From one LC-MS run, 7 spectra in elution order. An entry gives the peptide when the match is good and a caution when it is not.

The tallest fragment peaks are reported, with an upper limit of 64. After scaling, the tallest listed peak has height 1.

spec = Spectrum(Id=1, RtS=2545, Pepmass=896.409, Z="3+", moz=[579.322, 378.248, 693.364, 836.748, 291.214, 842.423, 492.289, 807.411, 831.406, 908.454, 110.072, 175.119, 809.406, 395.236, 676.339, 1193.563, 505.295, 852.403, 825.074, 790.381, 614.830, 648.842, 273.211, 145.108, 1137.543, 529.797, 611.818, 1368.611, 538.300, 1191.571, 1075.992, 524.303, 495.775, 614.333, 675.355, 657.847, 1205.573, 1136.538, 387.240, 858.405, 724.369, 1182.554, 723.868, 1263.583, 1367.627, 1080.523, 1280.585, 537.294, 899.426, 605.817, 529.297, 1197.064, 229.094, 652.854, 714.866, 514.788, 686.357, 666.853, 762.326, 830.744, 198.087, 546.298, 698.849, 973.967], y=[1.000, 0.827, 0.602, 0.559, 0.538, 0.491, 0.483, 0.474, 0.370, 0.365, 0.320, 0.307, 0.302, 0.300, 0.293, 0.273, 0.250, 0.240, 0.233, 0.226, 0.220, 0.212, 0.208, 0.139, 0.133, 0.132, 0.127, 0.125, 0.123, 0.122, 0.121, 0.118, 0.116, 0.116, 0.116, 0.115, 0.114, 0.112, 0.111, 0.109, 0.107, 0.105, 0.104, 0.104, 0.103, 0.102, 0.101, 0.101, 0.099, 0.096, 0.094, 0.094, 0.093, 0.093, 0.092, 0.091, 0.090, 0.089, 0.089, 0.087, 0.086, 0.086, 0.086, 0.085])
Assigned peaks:
intact tag: 145.108
internal NN: 229.094
y1+: 291.214
y2+: 378.248
b4-H3PO4++: 395.236
y3+: 492.289
b7-H3PO4++: 495.775
b8-H3PO4++: 546.298
y4+: 579.322
b9-H3PO4++: 611.818
y5-H2O+: 675.355
y5-NH3+: 676.339
y5+: 693.364
b11-H3PO4++: 698.849
y6-NH3+: 790.381
y6+: 807.411
y7+: 908.454
y10+: 1136.538
y10+ iso1: 1137.543
y11+: 1193.563
y12+: 1280.585
y13+: 1367.627
Top candidate: (+144.10)-RK(+144.10)M(+15.99)S(+79.97)GGSTMSSGGGNTNNSNSK(+144.10) (0.85) or (+144.10)-RK(+144.10)M(+15.99)SGGS(+79.97)TMSSGGGNTNNSNSK(+144.10) (0.10)
Positional isomers that this scan does not fully resolve.
Calculated mass: 2686.2166 Da | Organism: Mus musculus | Neutral mass: 2686.205 Da | Order not fixed by the main ion series: R1-M9, G13-N15

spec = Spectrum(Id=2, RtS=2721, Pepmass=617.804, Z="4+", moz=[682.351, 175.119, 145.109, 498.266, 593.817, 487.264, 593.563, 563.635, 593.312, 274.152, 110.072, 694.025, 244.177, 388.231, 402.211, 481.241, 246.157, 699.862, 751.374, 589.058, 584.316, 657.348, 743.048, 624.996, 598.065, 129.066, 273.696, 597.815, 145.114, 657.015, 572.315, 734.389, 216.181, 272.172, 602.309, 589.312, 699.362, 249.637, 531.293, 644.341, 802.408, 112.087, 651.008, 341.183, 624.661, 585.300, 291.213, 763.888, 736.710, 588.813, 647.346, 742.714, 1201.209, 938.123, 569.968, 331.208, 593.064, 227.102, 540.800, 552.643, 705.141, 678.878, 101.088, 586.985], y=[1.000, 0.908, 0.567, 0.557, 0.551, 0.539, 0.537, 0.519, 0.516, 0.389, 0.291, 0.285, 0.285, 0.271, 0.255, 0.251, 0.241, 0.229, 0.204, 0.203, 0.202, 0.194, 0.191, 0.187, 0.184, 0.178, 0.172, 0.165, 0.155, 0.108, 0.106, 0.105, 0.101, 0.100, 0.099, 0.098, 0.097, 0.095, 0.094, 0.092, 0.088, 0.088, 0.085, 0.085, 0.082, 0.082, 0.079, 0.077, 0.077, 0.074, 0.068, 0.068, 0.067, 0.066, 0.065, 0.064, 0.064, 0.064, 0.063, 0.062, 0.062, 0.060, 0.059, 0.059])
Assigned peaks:
imm(R-NH3): 112.087
intact tag: 145.109
y1+: 175.119
internal PE: 227.102
a1+: 246.157
y4++: 249.637
b1+: 274.152
internal K(+144.10)D: 388.231
b2+: 402.211
y4-NH3+: 481.241
b6++: 487.264
y4+: 498.266
y9-H3PO4++: 540.800
internal PSK(+144.10)D: 572.315
y10-H3PO4++: 584.316
y5+: 585.300
p-H3PO4++++: 593.312
p-H3PO4++++ iso1: 593.563
p-H3PO4++++ iso2: 593.817
b8++: 602.309
y6+: 682.351
y12-H3PO4++: 699.362
y7-H3PO4+: 751.374
internal PSK(+144.10)DTE: 802.408
Top candidate: (+144.10)-EQPSK(+144.10)DTESGK(+144.10)S(+79.97)PSPPER (0.98)
Calculated mass: 2467.1957 Da | Organism: Mus musculus | Neutral mass: 2467.187 Da | Order not fixed by the main ion series: P3-D6, T7-E8, S9-S12, P15-E17

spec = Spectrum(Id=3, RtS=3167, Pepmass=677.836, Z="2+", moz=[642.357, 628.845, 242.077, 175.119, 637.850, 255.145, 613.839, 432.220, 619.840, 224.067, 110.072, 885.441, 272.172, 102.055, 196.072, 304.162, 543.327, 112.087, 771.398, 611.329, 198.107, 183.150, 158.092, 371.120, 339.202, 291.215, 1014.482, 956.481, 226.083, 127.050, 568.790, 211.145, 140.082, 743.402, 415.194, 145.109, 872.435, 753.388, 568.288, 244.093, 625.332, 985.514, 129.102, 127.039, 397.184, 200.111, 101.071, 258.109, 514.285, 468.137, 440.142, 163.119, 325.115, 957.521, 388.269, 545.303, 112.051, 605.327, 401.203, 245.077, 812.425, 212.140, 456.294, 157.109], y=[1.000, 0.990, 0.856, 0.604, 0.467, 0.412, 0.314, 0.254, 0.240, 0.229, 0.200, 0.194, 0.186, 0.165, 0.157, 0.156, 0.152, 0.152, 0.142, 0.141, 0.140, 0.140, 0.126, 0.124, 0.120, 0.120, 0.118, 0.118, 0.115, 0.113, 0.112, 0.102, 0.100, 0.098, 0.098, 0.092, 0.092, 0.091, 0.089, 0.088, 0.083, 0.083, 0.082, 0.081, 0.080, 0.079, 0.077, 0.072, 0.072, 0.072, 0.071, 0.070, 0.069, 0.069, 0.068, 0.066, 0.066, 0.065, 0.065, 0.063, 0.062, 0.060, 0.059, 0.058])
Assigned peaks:
imm(E): 102.055
imm(R-NH3): 112.087
intact tag: 145.109
y1-H2O+: 157.109
y1-NH3+: 158.092
y1+: 175.119
y2-NH3+: 255.145
y2+: 272.172
b7-H3PO4++: 401.203
y4+: 456.294
b4-H3PO4+: 514.285
y5+: 543.327
p-H3PO4++: 628.845
y7+: 743.402
y8-H3PO4+: 812.425
b8-H3PO4+: 872.435
y10-H3PO4+: 956.481
b9-H3PO4+: 985.514
Top candidate: (+144.10)-RGSS(+79.97)AESALPR (0.90) or (+144.10)-RGS(+79.97)SAESALPR (0.05)
Positional isomers that this scan does not fully resolve.
Calculated mass: 1353.6524 Da | Organism: Mus musculus | Neutral mass: 1353.657 Da | Order not fixed by the main ion series: R1-S4, A5-E6, A8-L9

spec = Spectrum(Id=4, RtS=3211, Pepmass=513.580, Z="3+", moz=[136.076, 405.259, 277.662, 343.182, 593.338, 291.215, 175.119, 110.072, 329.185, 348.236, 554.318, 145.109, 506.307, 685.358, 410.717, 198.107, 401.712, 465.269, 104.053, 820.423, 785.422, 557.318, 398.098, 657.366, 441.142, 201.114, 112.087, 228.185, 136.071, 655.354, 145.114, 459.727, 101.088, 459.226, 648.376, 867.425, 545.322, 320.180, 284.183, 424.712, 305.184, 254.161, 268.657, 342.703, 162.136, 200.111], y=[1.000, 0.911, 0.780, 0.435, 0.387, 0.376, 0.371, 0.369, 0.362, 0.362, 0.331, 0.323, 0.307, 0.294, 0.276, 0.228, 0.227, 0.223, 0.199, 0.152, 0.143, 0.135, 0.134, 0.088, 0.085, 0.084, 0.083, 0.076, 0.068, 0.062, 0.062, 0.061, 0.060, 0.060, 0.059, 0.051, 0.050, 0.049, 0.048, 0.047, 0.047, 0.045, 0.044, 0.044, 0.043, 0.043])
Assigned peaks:
imm(M): 104.053
imm(R-NH3): 112.087
imm(Y): 136.076
intact tag: 145.109
b4-H3PO4++: 277.662
y1+: 291.215
b5-H3PO4++: 343.182
y2+: 348.236
y3+: 405.259
b6-H3PO4++: 424.712
y4+: 506.307
b4-H3PO4+: 554.318
y5+: 593.338
b5-H3PO4+: 685.358
Top candidate: (+144.10)-RPSS(+79.97)MYSTGGK(+144.10) (0.80) or (+144.10)-RPS(+79.97)SMYSTGGK(+144.10) (0.20)
Positional isomers that this scan does not fully resolve.
Organism: Mus musculus | Neutral mass: 1537.718 Da

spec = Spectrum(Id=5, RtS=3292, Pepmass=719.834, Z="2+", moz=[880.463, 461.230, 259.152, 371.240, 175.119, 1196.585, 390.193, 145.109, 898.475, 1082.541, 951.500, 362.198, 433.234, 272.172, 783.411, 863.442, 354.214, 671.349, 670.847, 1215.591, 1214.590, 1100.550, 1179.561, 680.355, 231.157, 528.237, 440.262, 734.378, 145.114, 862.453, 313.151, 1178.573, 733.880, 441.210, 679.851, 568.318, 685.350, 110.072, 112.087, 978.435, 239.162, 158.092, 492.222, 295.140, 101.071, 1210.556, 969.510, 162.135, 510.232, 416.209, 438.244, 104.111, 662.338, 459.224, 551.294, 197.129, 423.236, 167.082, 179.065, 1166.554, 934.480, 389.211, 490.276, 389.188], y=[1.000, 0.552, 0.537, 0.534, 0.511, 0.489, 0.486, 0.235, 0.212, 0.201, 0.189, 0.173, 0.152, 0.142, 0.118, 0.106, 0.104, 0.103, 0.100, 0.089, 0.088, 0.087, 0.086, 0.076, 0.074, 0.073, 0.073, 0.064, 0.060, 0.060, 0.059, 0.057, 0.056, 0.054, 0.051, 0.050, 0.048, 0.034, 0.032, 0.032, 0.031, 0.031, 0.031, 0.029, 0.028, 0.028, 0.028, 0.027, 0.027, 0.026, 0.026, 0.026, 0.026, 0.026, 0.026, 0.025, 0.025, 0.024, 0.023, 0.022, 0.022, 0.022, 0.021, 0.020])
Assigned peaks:
imm(Q): 101.071
imm(R-NH3): 112.087
intact tag: 145.109
y1-NH3+: 158.092
y1+: 175.119
internal PV: 197.129
a1+: 231.157
b1+: 259.152
internal PSQ-H2O: 295.140
internal PSQ: 313.151
y3-NH3+: 354.214
a2+: 362.198
y3+: 371.240
b2+: 390.193
a3+: 433.234
y4-H3PO4+: 440.262
internal PSQQ: 441.210
b3+: 461.230
y5-H3PO4+: 568.318
p-H3PO4++: 670.847
p-H3PO4++ iso1: 671.349
y7-H3PO4+: 783.411
y8-H3PO4+: 880.463
y9-H3PO4+: 951.500
y8+: 978.435
y10-H3PO4+: 1082.541
Top candidate: (+144.10)-NMAPSQQS(+79.97)PVR (0.99)
Calculated mass: 1437.6557 Da | Organism: Mus musculus | Neutral mass: 1437.653 Da | Order not fixed by the main ion series: P4-S8, P9-V10

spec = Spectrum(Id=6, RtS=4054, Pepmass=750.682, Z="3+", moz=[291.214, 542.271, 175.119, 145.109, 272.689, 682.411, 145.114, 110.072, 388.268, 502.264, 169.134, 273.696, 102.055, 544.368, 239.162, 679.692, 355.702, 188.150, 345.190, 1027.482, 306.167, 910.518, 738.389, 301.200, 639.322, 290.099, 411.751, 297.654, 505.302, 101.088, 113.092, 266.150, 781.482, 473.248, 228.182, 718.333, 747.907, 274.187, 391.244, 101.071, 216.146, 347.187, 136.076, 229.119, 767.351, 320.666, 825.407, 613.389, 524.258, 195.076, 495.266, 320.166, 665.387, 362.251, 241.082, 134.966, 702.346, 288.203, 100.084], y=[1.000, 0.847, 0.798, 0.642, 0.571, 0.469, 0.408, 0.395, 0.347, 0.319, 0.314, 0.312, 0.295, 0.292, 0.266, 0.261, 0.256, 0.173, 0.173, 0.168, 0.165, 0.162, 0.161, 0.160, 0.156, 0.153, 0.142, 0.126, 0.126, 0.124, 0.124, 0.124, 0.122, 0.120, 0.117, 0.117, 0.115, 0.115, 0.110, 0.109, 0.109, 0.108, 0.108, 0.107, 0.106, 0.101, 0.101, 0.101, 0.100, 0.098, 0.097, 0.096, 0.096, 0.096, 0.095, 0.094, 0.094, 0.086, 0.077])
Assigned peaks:
imm(Q): 101.071
imm(E): 102.055
intact tag: 145.109
y1+: 175.119
a1+: 188.150
b1+: 216.146
y3++: 272.689
internal SSD: 290.099
b2+: 345.190
y4-H2O++: 347.187
b3+: 473.248
b4-H3PO4+: 542.271
y3+: 544.368
y4-H3PO4+: 613.389
b5-H3PO4+: 639.322
b6-H3PO4+: 738.389
b9-H3PO4+: 1027.482
Top candidate: (+144.10)-AEQS(+79.97)PVSSDVEVSS(+79.97)PK(+144.10)R (0.95)
Calculated mass: 2249.0222 Da | Neutral mass: 2249.024 Da | Order not fixed by the main ion series: S4-S14, P15-K16

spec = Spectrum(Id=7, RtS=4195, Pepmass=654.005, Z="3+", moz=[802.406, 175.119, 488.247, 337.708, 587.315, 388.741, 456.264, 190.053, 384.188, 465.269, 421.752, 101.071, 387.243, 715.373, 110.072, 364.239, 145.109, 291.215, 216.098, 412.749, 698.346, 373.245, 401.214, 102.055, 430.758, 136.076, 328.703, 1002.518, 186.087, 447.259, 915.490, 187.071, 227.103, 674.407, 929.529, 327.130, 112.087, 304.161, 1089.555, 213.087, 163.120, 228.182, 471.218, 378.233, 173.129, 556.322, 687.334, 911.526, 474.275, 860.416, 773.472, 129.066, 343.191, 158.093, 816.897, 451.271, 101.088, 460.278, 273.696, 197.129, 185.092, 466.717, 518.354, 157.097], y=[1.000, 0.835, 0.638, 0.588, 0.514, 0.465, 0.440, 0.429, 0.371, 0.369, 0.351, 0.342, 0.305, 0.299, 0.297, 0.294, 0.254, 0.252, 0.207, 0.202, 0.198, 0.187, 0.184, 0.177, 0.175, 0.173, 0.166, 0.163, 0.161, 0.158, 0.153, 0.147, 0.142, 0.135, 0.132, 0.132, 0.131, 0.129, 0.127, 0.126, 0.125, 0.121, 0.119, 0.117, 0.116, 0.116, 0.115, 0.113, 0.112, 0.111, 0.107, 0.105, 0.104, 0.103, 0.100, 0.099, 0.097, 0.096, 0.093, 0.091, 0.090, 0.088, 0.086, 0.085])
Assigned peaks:
imm(Q): 101.071
imm(E): 102.055
imm(R-NH3): 112.087
intact tag: 145.109
internal SP-CO: 157.097
y1-NH3+: 158.093
y1+: 175.119
internal SP: 185.092
internal SQ: 216.098
internal PE: 227.103
y2+: 304.161
b4-H3PO4++: 337.708
y3-NH3+: 384.188
b5-H3PO4++: 387.243
y3+: 401.214
b6-H3PO4++: 430.758
y4-NH3+: 471.218
b7-H3PO4++: 474.275
y4+: 488.247
b2+: 518.354
y5+: 587.315
b4-H3PO4+: 674.407
y6-NH3+: 698.346
y6+: 715.373
b5-H3PO4+: 773.472
y7+: 802.406
y8+: 915.490
y9+: 1002.518
y10+: 1089.555
Top candidate: (+144.10)-K(+144.10)TSS(+79.97)VSSISQVSPER (0.55) or (+144.10)-K(+144.10)TS(+79.97)SVSSISQVSPER (0.40)
Positional isomers that this scan does not fully resolve.
Organism: Mus musculus | Neutral mass: 1958.993 Da

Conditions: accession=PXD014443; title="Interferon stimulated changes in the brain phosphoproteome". Species of origin: Mus musculus. The sample: material: primary astrocytes; extract: singly phosphorylated peptides; fraction: 2. Proteins were cut into peptides with trypsin. Source instrument: Q Exactive.